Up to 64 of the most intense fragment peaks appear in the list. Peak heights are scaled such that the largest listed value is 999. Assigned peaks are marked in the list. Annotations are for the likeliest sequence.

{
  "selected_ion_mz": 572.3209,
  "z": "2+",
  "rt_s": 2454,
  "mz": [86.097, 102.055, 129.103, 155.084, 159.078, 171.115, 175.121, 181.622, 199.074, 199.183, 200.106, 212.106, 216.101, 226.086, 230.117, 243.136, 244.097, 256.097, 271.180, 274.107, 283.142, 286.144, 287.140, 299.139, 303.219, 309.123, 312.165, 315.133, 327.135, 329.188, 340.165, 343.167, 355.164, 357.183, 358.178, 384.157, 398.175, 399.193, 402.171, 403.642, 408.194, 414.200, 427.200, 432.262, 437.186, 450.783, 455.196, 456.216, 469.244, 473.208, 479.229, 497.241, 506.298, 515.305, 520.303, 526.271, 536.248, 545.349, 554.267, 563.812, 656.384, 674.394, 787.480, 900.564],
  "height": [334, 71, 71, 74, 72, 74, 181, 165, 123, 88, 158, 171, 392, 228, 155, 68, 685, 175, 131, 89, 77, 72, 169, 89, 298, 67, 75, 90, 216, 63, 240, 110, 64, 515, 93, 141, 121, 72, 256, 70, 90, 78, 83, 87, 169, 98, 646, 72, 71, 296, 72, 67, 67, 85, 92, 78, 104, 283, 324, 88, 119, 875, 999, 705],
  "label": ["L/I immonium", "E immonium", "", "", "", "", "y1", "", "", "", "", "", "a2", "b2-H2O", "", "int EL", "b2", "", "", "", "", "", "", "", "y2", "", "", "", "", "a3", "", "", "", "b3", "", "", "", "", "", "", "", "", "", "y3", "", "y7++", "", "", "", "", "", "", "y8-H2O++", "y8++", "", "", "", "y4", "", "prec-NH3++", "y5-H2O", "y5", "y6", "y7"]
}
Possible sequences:
* NELIELEKR (confidence 99%)
Modified residues: none
Precursor mass error: -2.0 ppm
Matched intensity: 52%
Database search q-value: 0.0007
Measured neutral mass: 1142.627 Da

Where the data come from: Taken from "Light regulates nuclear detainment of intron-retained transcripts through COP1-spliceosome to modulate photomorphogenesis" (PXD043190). The biological source of the sample is Arabidopsis thaliana. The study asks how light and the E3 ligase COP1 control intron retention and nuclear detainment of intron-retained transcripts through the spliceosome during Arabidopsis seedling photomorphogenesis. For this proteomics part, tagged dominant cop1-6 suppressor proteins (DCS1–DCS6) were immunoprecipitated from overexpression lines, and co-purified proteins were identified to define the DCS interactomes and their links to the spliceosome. The sample: genotype: DCS2 overexpression (YFP tag); treatment: immunoprecipitation bait DCS2 (YFP tag). Enzyme used for proteolysis: trypsin. Instrument: Orbitrap Fusion; fragmentation: HCD.